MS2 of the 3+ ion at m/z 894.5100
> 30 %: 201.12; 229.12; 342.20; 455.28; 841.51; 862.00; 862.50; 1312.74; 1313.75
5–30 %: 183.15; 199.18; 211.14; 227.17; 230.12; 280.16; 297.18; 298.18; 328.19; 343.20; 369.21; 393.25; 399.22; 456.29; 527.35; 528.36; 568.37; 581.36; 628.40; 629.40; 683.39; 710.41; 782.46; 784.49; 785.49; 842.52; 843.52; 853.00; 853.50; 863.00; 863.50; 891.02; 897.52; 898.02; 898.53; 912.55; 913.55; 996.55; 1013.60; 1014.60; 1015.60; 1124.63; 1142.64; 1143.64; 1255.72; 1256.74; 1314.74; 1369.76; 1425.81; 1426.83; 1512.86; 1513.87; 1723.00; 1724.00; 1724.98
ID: unknown

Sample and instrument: Sample conditions: extract: in-gel trypsin digest. Instrument used: Q Exactive. The fragment scans are low resolution (about ±0.5 m/z).